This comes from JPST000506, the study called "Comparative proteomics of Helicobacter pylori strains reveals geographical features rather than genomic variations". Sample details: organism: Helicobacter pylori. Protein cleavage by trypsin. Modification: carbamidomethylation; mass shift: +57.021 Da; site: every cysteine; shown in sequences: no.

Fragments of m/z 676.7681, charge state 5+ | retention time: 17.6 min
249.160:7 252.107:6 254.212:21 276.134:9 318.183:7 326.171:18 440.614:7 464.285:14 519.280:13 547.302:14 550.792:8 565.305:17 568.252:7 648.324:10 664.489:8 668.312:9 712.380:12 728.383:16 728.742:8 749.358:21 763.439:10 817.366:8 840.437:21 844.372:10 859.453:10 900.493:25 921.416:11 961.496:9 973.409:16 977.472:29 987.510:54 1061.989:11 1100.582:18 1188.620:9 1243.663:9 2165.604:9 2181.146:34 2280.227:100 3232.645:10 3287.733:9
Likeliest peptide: VNHTIFQFLVNVGIRTNIFEHHGIEFGIK
Confidence: 90%
PTMs: none | Precursor error: +1.5 ppm | Explained intensity: 58% | Bonds covered: 10 of 28 | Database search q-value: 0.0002 | Observed mass: 3378.804 Da | Stretches of unproven order: V1-I5, N11-E20, G23-E25, F26-K29
Assignments:
- internal NH, 252.11
- internal FQ, 276.13
- internal FGI, 318.18
- y_4, 464.29
- y_9^2+, 519.28
- b_5-H2O, 547.30
- b_9^2+, 550.79
- b_5, 565.31
- y_11-H2O^2+, 648.32
- b_6, 712.38
- y_7, 763.44
- b_7, 840.44
- y_8, 900.49
- b_8, 987.51
- b_9, 1100.58
- y_19, 2181.15
- y_20, 2280.23